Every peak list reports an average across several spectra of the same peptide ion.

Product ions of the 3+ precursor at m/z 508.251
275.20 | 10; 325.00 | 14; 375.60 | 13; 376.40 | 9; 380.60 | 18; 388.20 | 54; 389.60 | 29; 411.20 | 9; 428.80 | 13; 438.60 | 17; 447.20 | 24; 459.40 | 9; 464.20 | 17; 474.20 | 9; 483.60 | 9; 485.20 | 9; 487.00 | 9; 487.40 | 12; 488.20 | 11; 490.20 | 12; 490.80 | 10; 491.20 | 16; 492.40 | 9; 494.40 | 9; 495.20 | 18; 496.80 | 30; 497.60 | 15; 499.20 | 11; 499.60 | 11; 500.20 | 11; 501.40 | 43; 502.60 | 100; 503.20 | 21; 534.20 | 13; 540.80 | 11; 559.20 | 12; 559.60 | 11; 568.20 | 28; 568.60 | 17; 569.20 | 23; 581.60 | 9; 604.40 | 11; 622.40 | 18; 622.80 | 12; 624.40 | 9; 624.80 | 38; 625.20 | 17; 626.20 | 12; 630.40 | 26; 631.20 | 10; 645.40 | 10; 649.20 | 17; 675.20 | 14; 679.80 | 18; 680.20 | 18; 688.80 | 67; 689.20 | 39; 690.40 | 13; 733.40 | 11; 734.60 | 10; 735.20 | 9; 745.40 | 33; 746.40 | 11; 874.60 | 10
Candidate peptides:
1. YRDVDEDELLQK (confidence 99%)
PTMs: none; Chemical formula: C65H103N17O25; Share of listed intensity explained: 33%; Cleavages seen: 8 of 11; Order not shown by the fragments: Y1-V4
Peak labels:
275.20 y2
388.20 y3
447.20 b7++
495.20 y8++
501.40 y4
534.20 b4
568.20 b9++
624.80 b10++
630.40 y5
649.20 b5
688.80 b11++
745.40 y6
746.40 y6 M+1

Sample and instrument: The biological source of the sample is Danio rerio. Tandem mass spectra were obtained by CID. Fragment m/z values are accurate only to about 0.5.